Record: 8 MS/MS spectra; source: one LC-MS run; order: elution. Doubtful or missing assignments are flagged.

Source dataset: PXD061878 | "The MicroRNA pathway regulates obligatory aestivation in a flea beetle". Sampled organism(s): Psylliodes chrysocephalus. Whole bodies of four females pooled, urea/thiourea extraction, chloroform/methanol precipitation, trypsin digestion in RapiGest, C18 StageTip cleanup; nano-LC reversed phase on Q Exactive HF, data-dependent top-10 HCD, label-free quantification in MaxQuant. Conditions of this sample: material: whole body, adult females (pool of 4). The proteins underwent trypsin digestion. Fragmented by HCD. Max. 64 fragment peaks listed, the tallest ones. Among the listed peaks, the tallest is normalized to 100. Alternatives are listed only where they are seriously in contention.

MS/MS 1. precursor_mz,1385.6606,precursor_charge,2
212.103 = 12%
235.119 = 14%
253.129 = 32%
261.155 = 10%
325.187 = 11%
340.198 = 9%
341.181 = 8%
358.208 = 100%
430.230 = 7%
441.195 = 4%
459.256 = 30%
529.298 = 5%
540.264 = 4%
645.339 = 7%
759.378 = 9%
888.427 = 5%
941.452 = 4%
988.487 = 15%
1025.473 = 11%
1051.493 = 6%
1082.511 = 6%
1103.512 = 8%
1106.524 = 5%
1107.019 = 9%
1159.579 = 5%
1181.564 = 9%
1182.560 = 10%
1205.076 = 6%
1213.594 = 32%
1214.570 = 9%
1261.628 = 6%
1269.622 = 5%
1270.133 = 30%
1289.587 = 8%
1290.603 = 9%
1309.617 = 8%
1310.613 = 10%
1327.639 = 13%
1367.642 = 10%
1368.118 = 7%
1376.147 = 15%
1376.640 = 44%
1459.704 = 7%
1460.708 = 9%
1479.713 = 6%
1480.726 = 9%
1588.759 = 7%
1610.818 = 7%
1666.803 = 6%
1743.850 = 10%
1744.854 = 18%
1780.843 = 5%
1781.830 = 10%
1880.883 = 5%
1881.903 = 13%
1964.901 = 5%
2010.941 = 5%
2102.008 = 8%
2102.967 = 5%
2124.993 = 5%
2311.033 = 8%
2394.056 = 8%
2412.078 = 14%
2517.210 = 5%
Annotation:
- 358.208: y3
- 1376.640: p-NH3 2+ M+1
- 459.256: y4
- 1270.133: y22 2+ M+1
- 1744.854: y15 M+1
- 988.487: y8
- 1376.147: p-NH3 2+
- 1881.903: b17
- 212.103: int(PN)
- 1025.473: b9
- 325.187: int(PVQ)
- 261.155: y2
- 1743.850: y15
- 1310.613: b12 M+1
- 1182.560: b11 M+1
- 340.198: y3-H2O
- 1181.564: b11
- 1480.726: b14 M+1
- 1107.019: y19-NH3 2+ M+1
- 759.378: y6
- 1460.708: y12 M+1
- 341.181: y3-NH3
- 1103.512: y9
- 1289.587: y10
- 1309.617: b12
- 2394.056: b21-NH3
- 645.339: y5
- 1459.704: y12
- 1082.511: b10
- 1479.713: b14
- 888.427: b8
- 1106.524: y19-NH3 2+
- 1780.843: b16
- 1880.883: y16
- 1269.622: y22 2+
- 540.264: b5
- 941.452: b17 2+
- 441.195: b4
Likeliest peptide: N(deam)DLPVQGYHGVQGLWDTQNWTPNK as its M+2 isotope [0.65] or NDLPVQ(deam)GYHGVQGLWDTQNWTPNK as its M+2 isotope [0.15] or NDLPVQGYHGVQ(deam)GLWDTQNWTPNK as its M+2 isotope [0.10]

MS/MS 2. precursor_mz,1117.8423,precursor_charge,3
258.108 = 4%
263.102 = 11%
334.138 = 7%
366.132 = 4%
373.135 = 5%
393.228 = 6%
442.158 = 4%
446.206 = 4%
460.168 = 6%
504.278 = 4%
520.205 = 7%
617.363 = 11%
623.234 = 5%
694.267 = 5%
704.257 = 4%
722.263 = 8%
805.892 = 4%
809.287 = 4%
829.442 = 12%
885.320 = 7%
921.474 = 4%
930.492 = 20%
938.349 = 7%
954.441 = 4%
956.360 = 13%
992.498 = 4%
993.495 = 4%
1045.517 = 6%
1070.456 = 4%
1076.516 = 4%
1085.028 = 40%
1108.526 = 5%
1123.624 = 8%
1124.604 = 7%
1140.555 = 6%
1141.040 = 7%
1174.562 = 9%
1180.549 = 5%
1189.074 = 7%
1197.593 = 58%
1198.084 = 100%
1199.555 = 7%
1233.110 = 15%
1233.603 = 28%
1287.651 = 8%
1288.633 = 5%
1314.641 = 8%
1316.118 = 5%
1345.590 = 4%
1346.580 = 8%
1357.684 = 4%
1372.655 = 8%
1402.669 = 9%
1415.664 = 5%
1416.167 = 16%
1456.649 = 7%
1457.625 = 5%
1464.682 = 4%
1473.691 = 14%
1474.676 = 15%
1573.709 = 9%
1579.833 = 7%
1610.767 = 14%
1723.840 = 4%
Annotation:
- 1197.593: y21 2+
- 1085.028: y19 2+
- 1233.603: y22 2+ M+1
- 930.492: y8
- 1416.167: y25 2+ M+1
- 1233.110: y22 2+
- 1473.691: y13
- 1610.767: y14
- 956.360: b9
- 829.442: y7
- 617.363: y5
- 263.102: b2
- 1402.669: y12
- 1174.562: y10
- 1314.641: y23 2+
- 1287.651: y11
- 722.263: b7
- 1189.074: y21-NH3 2+
- 520.205: b5
- 885.320: b8
- 334.138: b3
- 938.349: b9-H2O
- 1045.517: y9
- 1140.555: y20-NH3 2+
- 373.135: int(DAGE)
- 694.267: a7
- 1415.664: y25 2+
- 1076.516: y19-NH3 2+
- 805.892: y14 2+
- 1723.840: y15
- 258.108: int(AGE)
- 366.132: int(SDY)
- 504.278: y4
- 446.206: int(PSNF)
- 704.257: b7-H2O
Likeliest peptide: FDAGESDYAPQPSNFIHADIEDTPDILSER as its M+2 isotope [0.98]

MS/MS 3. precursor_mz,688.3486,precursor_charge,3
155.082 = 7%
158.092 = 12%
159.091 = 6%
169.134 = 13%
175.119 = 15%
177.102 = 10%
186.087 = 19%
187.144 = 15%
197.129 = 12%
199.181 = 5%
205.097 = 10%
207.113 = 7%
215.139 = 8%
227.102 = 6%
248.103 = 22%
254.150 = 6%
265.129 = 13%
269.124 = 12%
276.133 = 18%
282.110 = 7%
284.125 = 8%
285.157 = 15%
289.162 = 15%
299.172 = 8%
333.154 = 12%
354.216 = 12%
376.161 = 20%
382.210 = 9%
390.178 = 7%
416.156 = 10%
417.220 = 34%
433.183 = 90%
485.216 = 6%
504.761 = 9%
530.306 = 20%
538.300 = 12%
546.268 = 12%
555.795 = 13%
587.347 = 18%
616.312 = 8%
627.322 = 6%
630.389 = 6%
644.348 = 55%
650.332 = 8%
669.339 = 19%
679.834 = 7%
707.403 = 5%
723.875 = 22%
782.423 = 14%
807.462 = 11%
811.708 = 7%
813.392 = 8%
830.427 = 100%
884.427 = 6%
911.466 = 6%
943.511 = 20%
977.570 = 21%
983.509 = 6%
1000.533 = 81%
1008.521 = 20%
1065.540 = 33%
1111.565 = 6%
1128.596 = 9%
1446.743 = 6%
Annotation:
- 1065.540: y9
- 723.875: y14 2+
- 1008.521: y8
- 669.339: y5
- 186.087: b2
- 175.119: y1
- 285.157: b3
- 782.423: y6
- 158.092: a2
- 538.300: y4
- 269.124: int(PGGG)
- 382.210: int(PGGGI)
- 504.761: y8 2+
- 616.312: b6
- 284.125: int(GPE)
- 485.216: b5-H2O
- 884.427: b10
- 911.466: y7
- 1446.743: y14
Likeliest peptide: NAVSMLPGGGIGPELMTYVR as its M+1 isotope [0.90]

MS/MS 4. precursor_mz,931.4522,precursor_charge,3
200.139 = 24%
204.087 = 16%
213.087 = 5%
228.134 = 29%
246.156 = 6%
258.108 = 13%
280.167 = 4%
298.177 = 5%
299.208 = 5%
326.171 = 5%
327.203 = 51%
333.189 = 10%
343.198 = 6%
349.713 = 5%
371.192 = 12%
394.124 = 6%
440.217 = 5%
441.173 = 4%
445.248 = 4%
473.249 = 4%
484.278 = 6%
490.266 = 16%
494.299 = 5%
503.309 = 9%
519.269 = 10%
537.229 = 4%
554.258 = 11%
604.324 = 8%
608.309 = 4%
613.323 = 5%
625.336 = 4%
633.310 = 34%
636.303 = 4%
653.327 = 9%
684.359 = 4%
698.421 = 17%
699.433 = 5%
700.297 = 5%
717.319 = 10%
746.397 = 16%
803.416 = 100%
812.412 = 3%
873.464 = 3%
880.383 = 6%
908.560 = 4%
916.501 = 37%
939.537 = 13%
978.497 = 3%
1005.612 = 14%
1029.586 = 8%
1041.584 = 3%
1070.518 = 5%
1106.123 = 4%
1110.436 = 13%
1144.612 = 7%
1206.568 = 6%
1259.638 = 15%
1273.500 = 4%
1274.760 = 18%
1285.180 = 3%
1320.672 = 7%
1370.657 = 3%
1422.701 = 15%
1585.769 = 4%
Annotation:
- 803.416: y7
- 327.203: b3
- 916.501: y8
- 633.310: y5
- 228.134: b2
- 200.139: a2
- 746.397: y6
- 490.266: b4
- 1422.701: y12
- 1259.638: y11
- 554.258: int(PDINN)
- 333.189: y3
- 519.269: y4
- 717.319: int(PDINNY)
- 653.327: b5
- 1029.586: y9
- 1144.612: y10
- 246.156: y2
- 394.124: int(YDD)
- 440.217: int(PDIN)
- 299.208: a3
- 213.087: int(PD)
- 326.171: int(PDI)
- 625.336: a5
- 1585.769: y13
- 636.303: b5-NH3
- 978.497: b8
Likeliest peptide: NLVYYPDINNYYDDLLGINWSAR as its M+1 isotope [0.98]

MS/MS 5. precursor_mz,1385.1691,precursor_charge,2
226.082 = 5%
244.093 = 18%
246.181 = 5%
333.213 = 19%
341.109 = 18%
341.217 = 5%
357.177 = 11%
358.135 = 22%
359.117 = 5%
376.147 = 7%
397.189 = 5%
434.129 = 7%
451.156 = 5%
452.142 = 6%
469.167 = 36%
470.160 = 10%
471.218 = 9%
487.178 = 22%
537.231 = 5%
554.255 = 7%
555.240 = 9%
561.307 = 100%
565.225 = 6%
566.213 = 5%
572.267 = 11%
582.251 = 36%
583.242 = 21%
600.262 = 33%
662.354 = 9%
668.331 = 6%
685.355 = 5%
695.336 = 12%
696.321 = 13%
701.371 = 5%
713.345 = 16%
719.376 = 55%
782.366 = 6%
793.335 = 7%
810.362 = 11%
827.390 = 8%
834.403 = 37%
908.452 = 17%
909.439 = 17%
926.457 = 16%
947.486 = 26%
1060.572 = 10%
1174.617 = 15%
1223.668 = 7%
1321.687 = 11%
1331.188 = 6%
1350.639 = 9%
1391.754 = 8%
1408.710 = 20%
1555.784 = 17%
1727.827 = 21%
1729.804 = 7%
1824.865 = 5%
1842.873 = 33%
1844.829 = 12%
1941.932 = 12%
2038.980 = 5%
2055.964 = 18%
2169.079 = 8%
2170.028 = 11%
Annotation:
- 561.307: y5
- 719.376: y7
- 834.403: y8
- 469.167: b4-H2O
- 582.251: b5-H2O
- 1842.873: y17
- 600.262: b5
- 947.486: y9
- 487.178: b4
- 358.135: int(NDQ)
- 583.242: b5-NH3
- 1727.827: y16
- 1408.710: y13
- 333.213: y3
- 244.093: b2
- 341.109: b3-H2O
- 2055.964: y19
- 908.452: b8-H2O
- 909.439: b8-NH3
- 1555.784: y14
- 926.457: b8
- 713.345: b6
- 1174.617: y11
- 696.321: b6-NH3
- 695.336: b6-H2O
- 1941.932: y18
- 810.362: b7-NH3
- 1321.687: y12
- 357.177: int(DQL)
- 572.267: a5
- 1060.572: y10
- 662.354: y6
- 471.218: int(NDQL)
- 827.390: b7
- 341.217: int(LLN)
- 701.371: y7-H2O
- 226.082: b2-H2O
- 359.117: b3
- 246.181: y2
- 685.355: a6
Likeliest peptide: ENDQLLNVDGDFSFNLLDGTPMSVK as its M+1 isotope [0.90]

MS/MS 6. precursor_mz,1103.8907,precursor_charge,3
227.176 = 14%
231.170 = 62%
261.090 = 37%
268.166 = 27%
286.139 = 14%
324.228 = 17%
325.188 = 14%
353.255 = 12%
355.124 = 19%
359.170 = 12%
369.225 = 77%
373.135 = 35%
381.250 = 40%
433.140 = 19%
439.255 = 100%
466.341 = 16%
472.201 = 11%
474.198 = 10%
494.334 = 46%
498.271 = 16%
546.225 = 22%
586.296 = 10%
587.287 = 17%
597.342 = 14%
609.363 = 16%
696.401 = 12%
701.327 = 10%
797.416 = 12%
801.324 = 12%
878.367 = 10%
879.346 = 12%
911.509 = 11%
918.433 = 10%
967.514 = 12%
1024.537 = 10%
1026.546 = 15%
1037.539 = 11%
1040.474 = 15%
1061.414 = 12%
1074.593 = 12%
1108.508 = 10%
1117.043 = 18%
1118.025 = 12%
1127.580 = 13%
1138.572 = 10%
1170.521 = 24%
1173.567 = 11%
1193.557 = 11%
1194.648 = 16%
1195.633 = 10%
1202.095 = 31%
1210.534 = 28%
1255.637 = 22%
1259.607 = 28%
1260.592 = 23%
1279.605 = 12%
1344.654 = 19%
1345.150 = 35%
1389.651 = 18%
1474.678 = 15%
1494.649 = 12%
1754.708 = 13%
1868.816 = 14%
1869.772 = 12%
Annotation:
- 439.255: int(PLID)
- 231.170: y2
- 494.334: b5
- 381.250: b4
- 1345.150: b25 2+ M+1
- 1202.095: b22 2+
- 1259.607: y12-CH4SO
- 268.166: b3
- 1344.654: b25 2+
- 324.228: int(LPL)
- 466.341: a5
- 1194.648: b11
- 609.363: b6
- 286.139: int(IGD)
- 325.188: int(INP)
- 353.255: a4
- 359.170: int(PNF)
- 586.296: int(PNFIN)
- 474.198: int(DPNF)
Likeliest peptide: GLPLIDPNFINPSQMHLPSDSEIGDM(ox)EIIV as its M+2 isotope [0.80] or GLPLIDPNFINPSQM(ox)HLPSDSEIGDMEIIV as its M+2 isotope [0.10] or none of these [0.10]

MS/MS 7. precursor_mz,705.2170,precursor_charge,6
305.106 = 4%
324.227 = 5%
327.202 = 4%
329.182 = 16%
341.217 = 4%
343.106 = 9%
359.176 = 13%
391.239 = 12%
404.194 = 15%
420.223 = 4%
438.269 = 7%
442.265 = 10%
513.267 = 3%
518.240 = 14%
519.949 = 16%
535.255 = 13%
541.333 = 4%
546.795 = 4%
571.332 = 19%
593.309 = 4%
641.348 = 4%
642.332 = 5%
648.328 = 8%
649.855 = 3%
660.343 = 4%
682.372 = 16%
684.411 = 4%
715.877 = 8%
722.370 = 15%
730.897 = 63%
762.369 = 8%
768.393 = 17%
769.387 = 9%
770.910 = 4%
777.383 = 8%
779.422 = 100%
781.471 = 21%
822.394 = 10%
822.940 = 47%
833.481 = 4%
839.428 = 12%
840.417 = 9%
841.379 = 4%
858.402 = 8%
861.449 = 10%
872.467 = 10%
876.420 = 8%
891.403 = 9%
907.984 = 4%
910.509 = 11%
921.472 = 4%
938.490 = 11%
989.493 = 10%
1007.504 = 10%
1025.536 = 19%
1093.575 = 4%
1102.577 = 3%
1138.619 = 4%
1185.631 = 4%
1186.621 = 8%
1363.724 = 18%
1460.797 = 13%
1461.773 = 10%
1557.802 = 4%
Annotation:
- 779.422: y15 2+
- 730.897: y14 2+
- 822.940: y16 2+
- 781.471: y8
- 571.332: y6
- 1025.536: y10
- 1363.724: y13
- 329.182: int(TLN)
- 682.372: y13 2+
- 519.949: y15 3+
- 722.370: y14-NH3 2+
- 359.176: b3
- 1460.797: y14
- 391.239: y8 2+
- 910.509: y9
- 861.449: y25 3+
- 442.265: int(ITLN)
- 989.493: b9
- 872.467: y17 2+
- 858.402: b8-H2O
- 1186.621: y23 2+
- 876.420: b8
- 438.269: int(PIIN)
- 324.227: int(PII)
- 642.332: b6-H2O
- 1185.631: b11-H2O
- 770.910: y15-NH3 2+
- 327.202: int(NIV)
- 1138.619: y11
- 684.411: y7
- 341.217: int(LNI)
- 420.223: int(PPPQ)
- 660.343: b6
- 907.984: y18 2+
- 513.267: y10 2+
- 1102.577: b10
Likeliest peptide: NLMSTLSELITLNIVPIINTNDAVSPPPQIDEPIGGRPGK as its M+2 isotope [0.85] or none of these [0.15]

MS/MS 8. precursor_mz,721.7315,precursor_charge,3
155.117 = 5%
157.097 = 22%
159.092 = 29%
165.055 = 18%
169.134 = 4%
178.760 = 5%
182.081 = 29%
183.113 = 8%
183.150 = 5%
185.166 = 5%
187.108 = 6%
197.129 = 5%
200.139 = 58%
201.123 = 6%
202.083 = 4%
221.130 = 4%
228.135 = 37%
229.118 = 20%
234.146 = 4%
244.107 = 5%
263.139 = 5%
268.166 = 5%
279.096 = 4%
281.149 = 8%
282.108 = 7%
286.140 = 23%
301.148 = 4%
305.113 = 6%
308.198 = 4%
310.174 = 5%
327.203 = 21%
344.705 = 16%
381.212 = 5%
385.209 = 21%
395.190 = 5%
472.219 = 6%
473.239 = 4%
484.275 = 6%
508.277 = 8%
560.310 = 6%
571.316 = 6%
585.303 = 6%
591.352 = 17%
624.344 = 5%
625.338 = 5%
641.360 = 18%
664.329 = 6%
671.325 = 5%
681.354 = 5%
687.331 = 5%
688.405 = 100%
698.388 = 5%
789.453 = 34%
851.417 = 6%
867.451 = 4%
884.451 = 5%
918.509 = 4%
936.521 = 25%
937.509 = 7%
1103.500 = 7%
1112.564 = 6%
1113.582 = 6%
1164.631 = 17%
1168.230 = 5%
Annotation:
- 688.405: y6
- 200.139: a2
- 228.135: b2
- 789.453: y7
- 159.092: imm. W
- 936.521: y8
- 327.203: b3
- 229.118: int(LD)
- 641.360: b6
- 591.352: y5
- 1164.631: y10
- 344.705: y6 2+
- 201.123: int(LD-CO)
- 472.219: int(GWLD)
- 187.108: int(VS)
- 244.107: int(GW)
- 381.212: y3
- 681.354: b7-NH3
- 310.174: b3-NH3
- 698.388: b7
- 202.083: int(SN)
- 308.198: int(PPI)
- 918.509: y8-H2O
- 234.146: y2
Likeliest peptide: NLVSNIGWLDLFTPPIFSK as its M+2 isotope [0.99]